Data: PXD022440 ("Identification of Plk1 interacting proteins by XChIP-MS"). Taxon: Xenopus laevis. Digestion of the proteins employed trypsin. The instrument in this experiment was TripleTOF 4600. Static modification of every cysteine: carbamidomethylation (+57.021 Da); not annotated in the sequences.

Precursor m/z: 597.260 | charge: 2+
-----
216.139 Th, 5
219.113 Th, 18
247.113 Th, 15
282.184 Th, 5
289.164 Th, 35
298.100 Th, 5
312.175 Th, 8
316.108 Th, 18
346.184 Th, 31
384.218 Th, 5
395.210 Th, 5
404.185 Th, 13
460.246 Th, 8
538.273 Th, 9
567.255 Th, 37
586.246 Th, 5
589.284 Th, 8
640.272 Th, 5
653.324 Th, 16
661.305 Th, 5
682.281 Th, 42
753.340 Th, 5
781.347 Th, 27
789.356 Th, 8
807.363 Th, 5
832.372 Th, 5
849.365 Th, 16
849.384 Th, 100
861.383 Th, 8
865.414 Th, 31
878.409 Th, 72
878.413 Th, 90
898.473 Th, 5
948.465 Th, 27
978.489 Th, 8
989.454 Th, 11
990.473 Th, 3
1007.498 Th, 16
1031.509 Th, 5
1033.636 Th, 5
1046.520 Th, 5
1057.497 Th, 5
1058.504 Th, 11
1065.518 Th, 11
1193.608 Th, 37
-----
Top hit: GEEPVDYDGGR, probability 99%
Calculated mass: 1192.4996 Da | Matched intensity: 31% | Bond coverage: 6 of 10 | Order taken from the database: G1-E3, G9-R11
What each peak is: 289.16 y3, 298.10 b3-H2O, 316.11 b3, 404.19 y4, 567.26 y5, 682.28 y6, 781.35 y7, 861.38 y8-NH3, 878.41 y8